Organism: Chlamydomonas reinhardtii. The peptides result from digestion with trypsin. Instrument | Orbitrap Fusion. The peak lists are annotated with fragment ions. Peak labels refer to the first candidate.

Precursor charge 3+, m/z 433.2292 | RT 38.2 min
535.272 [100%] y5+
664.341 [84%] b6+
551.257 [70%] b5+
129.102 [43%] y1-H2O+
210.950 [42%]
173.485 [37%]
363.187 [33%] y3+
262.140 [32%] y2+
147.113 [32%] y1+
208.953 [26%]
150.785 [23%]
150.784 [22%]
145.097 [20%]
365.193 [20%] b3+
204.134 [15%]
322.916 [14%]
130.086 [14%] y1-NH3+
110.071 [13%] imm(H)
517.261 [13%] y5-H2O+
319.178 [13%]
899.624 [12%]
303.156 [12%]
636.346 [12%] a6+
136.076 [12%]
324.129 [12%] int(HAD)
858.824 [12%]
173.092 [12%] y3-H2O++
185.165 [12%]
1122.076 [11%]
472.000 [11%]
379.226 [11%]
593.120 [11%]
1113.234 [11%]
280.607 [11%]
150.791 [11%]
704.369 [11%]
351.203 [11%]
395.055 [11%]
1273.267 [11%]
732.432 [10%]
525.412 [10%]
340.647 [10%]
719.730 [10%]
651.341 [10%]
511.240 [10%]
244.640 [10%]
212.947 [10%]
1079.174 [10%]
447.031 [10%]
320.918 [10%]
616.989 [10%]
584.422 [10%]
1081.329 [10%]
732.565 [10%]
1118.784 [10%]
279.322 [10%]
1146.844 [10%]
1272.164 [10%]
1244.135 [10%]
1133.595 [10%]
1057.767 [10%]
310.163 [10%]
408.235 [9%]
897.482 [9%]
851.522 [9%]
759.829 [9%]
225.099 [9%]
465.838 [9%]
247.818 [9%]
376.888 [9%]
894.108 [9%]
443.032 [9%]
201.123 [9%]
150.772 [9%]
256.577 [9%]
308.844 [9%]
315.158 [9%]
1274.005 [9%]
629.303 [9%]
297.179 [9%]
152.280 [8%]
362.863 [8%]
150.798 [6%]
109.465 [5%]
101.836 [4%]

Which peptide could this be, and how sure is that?
LNHADLVTATDK 99%

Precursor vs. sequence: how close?
Theoretical m/z = 433.2297, thus error = -1.2 ppm.

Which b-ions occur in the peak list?
b3, b5 and b6.